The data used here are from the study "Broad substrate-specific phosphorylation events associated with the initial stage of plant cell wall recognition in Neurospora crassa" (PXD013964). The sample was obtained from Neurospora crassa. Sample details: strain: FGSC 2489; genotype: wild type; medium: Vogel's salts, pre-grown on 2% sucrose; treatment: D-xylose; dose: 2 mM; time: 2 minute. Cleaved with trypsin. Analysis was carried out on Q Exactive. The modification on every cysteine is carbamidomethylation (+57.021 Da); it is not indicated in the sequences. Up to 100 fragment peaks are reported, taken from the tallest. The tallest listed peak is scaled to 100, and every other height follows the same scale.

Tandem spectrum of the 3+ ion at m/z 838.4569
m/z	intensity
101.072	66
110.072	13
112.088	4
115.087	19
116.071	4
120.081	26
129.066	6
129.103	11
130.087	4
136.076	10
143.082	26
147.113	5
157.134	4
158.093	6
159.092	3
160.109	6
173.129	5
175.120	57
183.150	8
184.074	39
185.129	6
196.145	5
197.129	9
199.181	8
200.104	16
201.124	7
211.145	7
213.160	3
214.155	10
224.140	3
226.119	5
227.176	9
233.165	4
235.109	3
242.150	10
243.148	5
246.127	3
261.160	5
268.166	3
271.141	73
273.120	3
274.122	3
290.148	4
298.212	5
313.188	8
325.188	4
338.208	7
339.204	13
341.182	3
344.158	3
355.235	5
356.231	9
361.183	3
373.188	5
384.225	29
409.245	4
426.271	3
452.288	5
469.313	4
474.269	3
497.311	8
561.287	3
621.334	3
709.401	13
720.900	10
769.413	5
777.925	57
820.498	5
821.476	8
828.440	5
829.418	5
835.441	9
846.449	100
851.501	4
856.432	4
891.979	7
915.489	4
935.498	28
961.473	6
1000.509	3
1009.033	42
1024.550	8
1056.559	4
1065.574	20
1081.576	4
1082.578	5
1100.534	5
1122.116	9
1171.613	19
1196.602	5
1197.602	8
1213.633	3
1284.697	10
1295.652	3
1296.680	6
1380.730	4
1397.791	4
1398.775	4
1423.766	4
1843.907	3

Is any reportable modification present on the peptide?
No modification to report.

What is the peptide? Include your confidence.
1) AAQLLFSLDNPLLRDPQFLADR 0.99

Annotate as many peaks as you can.
101.072 (imm. Q), 112.088 (imm. R-NH3), 115.087 (a(2)), 120.081 (imm. F), 143.082 (b(2)), 157.134 (LA-CO internal), 158.093 (y(1)-NH3), 173.129 (SL-CO internal), 175.120 (y(1)), 183.150 (PL-CO internal), 185.129 (LA internal), 199.181 (LL-CO internal), 200.104 (AQ internal), 201.124 (SL internal), 211.145 (PL internal), 214.155 (QL-CO internal), 226.119 (PQ internal), 227.176 (LL internal), 233.165 (LF-CO internal), 235.109 (FS internal), 242.150 (QL internal), 243.148 (a(3)), 261.160 (LF internal), 271.141 (b(3)), 273.120 (y(2)-NH3), 290.148 (y(2)), 313.188 (AQL internal), 325.188 (NPL internal), 344.158 (y(3)-NH3), 355.235 (QLL internal), 356.231 (a(4)), 361.183 (y(3)), 373.188 (PQF internal), 384.225 (b(4)), 426.271 (AQLL internal), 469.313 (a(5)), 474.269 (y(4)), 497.311 (b(5)), 621.334 (y(5)), 720.900 (y(12)²⁺), 769.413 (y(13)-NH3²⁺), 777.925 (y(13)²⁺), 828.440 (y(7)-H2O), 829.418 (y(7)-NH3), 835.441 (y(14)²⁺), 846.449 (y(7)), 891.979 (y(15)²⁺), 935.498 (y(16)²⁺), 961.473 (y(8)), 1000.509 (y(17)-NH3²⁺), 1009.033 (y(17)²⁺), 1056.559 (y(18)-H2O²⁺), 1065.574 (y(18)²⁺), 1122.116 (y(19)²⁺), 1213.633 (y(10)-NH3), 1423.766 (y(12)-NH3)

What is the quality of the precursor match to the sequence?
Theoretical m/z 838.4552; mass error +2.0 ppm.